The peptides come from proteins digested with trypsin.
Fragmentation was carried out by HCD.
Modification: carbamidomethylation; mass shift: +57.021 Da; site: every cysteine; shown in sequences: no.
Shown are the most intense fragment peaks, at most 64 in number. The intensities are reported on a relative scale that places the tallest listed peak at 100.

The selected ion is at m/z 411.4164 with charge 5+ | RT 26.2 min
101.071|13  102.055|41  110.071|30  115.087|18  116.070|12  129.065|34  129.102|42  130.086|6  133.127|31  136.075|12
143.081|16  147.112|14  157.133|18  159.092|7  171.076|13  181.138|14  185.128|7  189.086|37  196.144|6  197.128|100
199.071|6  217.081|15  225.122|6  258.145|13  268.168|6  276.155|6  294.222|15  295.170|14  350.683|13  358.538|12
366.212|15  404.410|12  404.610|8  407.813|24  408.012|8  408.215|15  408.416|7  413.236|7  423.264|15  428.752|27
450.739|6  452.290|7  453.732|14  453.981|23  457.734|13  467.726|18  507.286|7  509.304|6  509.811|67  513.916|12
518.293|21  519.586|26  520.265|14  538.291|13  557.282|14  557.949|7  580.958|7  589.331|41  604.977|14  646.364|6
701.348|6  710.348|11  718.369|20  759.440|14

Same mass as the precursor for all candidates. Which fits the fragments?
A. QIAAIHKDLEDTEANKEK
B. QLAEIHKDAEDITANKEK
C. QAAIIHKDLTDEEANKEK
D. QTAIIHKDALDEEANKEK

A (QIAAIHKDLEDTEANKEK). Totals of matched b and y ions: 11 for A, 6 for B, 9 for C and 6 for D.

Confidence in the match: 99%
Fragment matches: 147.112 -> y1, 276.155 -> y2, 518.293 -> y4, 589.331 -> y5, 295.170 -> y5++, 718.369 -> y6, 467.726 -> y8++, 710.348 -> y12++, 519.586 -> y13+++, 557.282 -> y14+++, 580.958 -> y15+++, 129.102 -> y1-H2O, 130.086 -> y1-NH3, 258.145 -> y2-H2O, 701.348 -> y6-NH3, 350.683 -> y6-H2O++, 225.122 -> b2-NH3, 366.212 -> b4-H2O, 101.071 -> a1, 407.813 -> precursor-H2O^5, 408.012 -> precursor-NH3^5, 102.055 -> imm. E, 110.071 -> imm. H, 408.215 -> precursor-NH3^5 13C, 408.416 -> precursor-NH3^5 13C2